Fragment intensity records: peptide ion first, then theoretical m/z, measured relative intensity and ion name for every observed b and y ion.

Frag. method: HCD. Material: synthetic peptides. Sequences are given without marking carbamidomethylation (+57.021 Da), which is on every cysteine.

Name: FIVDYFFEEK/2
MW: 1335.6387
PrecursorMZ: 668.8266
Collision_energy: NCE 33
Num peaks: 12
147.113 8 y1
261.160 57 b2
276.155 11 y2
360.228 2 b3
405.198 13 y3
475.255 3 b4
552.266 21 y4
699.335 18 y5
862.398 30 y6
977.425 49 y7
1076.494 100 y8
1189.578 8 y9

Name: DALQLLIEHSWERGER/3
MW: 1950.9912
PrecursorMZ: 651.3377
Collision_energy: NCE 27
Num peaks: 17
175.119 4 y1
187.071 23 b2
300.155 22 b3
428.214 15 b4
460.223 3 y7 2+
517.284 2 y4
528.752 13 y8 2+
541.298 12 b5
593.273 19 y9 2+
646.327 4 y5
649.815 55 y10 2+
654.382 5 b6
706.357 88 y11 2+
762.900 100 y12 2+
826.929 73 y13 2+
832.406 1 y6
883.471 17 y14 2+

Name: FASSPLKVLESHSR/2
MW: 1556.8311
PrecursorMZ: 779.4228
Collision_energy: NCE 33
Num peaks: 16
175.119 42 y1
219.113 56 b2
478.270 12 y8 2+
486.242 30 y4
583.338 71 y10 2+
615.284 27 y5
626.854 28 y11 2+
670.370 44 y12 2+
705.889 24 y13 2+
728.369 86 y6
827.437 100 y7
955.532 55 y8
1068.616 28 y9
1165.669 98 y10
1252.701 17 y11
1339.733 30 y12

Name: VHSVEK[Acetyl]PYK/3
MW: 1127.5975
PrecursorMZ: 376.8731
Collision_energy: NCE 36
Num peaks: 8
147.113 50 y1
204.118 14 y3 2+
237.135 100 b2
310.176 53 y2
324.167 47 b3
407.229 46 y3
423.235 8 b4
552.278 9 b5

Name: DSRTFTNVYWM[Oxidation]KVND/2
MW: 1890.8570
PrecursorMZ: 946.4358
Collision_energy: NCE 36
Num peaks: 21
203.066 4 b2
248.088 16 y2
347.156 6 y3
359.167 13 b3
411.691 4 b7 2+
460.215 6 b4
461.225 13 b8 2+
475.251 32 y4
542.757 5 b9 2+
607.283 8 b5
622.286 7 y5
635.796 12 b10 2+
708.331 9 b6
709.314 6 b11 2+
808.366 3 y6
822.374 48 b7
822.896 10 b13 2+
921.442 73 b8
1084.506 100 b9
1270.585 34 b10
1417.620 6 b11

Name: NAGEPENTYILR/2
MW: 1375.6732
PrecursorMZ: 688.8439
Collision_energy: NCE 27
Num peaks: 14
175.119 3 y1
186.087 33 b2
243.109 12 b3
288.203 3 y2
372.151 16 b4
401.287 2 y3
503.272 28 y8 2+
564.350 3 y4
665.398 3 y5
779.441 5 y6
908.484 3 y7
1005.536 100 y8
1134.579 4 y9
1191.600 18 y10

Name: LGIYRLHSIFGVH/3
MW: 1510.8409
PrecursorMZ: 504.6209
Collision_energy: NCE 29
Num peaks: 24
156.077 91 y1
171.113 11 b2
255.145 6 y2
284.197 2 b3
312.167 11 y3
398.709 4 y7 2+
427.256 18 b7 2+
459.235 25 y4
470.772 30 b8 2+
527.314 6 b9 2+
533.301 5 y9 2+
572.319 8 y5
600.848 4 b10 2+
603.361 5 b5
614.833 37 y10 2+
629.359 20 b11 2+
659.351 18 y6
671.375 24 y11 2+
678.893 5 b12 2+
699.886 100 y12 2+
716.445 4 b6
796.410 2 y7
853.504 4 b7
940.536 4 b8

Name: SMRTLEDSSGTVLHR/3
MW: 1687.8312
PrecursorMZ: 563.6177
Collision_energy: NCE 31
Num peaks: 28
175.119 39 y1
213.135 12 y3 2+
219.080 4 b2
262.669 18 y4 2+
312.178 45 y2
313.193 16 y5 2+
341.703 25 y6 2+
375.181 4 b3
385.219 18 y7 2+
417.195 18 b7 2+
425.262 98 y3
428.735 20 y8 2+
460.711 14 b8 2+
476.229 4 b4
524.330 71 y4
583.261 8 b11 2+
589.313 33 b5
625.378 41 y5
682.399 100 y6
718.355 43 b6
769.432 41 y7
833.382 67 b7
856.464 16 y8
920.414 29 b8
971.490 10 y9
1007.446 16 b9
1064.468 18 b10
1165.515 14 b11